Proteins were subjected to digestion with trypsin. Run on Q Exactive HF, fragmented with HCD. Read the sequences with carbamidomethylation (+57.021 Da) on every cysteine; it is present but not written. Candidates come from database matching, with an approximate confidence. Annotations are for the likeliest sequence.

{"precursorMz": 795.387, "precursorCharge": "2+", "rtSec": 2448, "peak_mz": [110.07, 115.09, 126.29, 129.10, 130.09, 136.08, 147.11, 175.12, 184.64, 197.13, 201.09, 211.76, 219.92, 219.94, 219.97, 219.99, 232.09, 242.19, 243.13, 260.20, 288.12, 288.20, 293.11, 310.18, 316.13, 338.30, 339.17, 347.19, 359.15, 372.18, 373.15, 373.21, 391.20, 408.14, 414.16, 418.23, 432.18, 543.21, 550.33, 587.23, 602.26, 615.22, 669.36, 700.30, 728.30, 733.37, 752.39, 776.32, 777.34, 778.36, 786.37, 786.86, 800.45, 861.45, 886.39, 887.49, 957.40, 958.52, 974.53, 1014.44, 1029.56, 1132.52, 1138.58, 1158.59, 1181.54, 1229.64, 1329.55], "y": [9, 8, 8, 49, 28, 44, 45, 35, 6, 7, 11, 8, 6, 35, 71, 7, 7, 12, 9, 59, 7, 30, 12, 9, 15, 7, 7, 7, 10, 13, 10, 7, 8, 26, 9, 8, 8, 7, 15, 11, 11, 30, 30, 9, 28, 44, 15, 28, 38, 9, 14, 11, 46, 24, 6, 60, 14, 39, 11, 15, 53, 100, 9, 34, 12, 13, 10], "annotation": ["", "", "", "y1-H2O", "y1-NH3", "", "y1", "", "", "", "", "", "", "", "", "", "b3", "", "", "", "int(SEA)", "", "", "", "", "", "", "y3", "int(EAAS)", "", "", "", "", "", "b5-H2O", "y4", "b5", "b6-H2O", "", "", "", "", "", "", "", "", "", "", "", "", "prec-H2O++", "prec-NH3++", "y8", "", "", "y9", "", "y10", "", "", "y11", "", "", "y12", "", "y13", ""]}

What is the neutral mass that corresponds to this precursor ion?
Mass (neutral) 1588.759 Da, computed as (m/z − 1.00728) × 2.

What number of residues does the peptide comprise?
17 amino acid residues.

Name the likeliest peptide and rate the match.
SGSEAEAASPTALAAEK
Estimated probability: 99%

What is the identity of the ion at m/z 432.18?
The peak at m/z 432.18 is b5: the first 5 residues (SGSEA), charge 1+.